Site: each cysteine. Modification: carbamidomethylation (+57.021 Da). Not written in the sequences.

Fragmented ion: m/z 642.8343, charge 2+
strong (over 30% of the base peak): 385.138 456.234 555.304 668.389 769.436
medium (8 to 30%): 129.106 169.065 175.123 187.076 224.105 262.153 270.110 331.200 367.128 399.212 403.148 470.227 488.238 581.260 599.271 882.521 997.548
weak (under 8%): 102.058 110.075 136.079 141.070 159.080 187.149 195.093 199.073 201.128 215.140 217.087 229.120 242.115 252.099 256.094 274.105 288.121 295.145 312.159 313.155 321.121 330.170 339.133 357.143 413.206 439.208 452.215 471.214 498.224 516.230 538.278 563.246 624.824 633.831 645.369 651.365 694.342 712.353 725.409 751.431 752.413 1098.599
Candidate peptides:
1. EGTDLTIVGHSR	0.99
PTMs: none
Formula: C53H89N17O20
Calculated monoisotopic mass: 1283.6470 Da
Matched intensity: 70%
Cleavages seen: 9 of 11
Species: Candida albicans
Measured neutral mass: 1283.654 Da
Stretches of unproven order: E1-G2, S11-R12
Ions assigned: 215.14 LT internal, 229.12 DL internal, 256.09 GTD-H2O internal, 262.15 y2, 270.11 b3-H2O, 274.11 GTD internal, 288.12 b3, 312.16 TDL-H2O internal, 330.17 TDL internal, 385.14 b4-H2O, 399.21 y3, 403.15 b4, 439.21 y4-NH3, 456.23 y4, 488.24 a5, 498.22 b5-H2O, 516.23 b5, 538.28 y5-NH3, 555.30 y5, 599.27 b6-H2O, 633.83 parent-H2O++, 651.37 y6-NH3, 668.39 y6, 712.35 b7-H2O, 751.43 y7-H2O, 752.41 y7-NH3, 769.44 y7, 882.52 y8, 997.55 y9, 1098.60 y10

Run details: Taxon: Candida albicans. Recorded for this sample: material: isolated mitochondria; extract: FASP trypsin digest. The protein sample was treated with trypsin for digestion. Fragmentation: HCD; instrument: LTQ Orbitrap Elite.